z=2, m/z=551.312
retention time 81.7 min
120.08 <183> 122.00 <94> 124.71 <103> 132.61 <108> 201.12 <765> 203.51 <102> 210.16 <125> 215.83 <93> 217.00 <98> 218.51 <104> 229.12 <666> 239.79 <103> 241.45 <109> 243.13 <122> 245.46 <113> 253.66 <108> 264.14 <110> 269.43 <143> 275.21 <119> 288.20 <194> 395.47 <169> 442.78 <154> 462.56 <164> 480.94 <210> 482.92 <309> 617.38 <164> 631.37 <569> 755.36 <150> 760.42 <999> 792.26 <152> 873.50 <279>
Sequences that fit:
  DLIELTELR (99%)
PTMs: none
Calculated mass: 1100.6077 Da
Matched intensity: 52%
Cleavages seen: 4 of 8
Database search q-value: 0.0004
Source protein: Cas10/Cmr2 second palm domain-containing protein (THSYN_32600, A0A2K8UJB2)
Location: 576-584
Precursor neutral mass: 1100.609 Da
Order not fixed by the main ion series: D1-L2, L5-E7, L8-R9
Matched peaks: y(2) at 288.20, y(5) at 631.37, y(6) at 760.42, y(7) at 873.50, b(2) at 229.12, a(2) at 201.12, int. IE at 243.13

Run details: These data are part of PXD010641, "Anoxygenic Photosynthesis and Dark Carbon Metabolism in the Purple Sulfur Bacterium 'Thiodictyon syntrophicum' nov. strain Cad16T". Species of origin: Candidatus Thiodictyon syntrophicum str. Cad16. Enzymatic digestion was performed using trypsin. The measurements used Q Exactive as the mass spectrometer and HCD for fragmentation.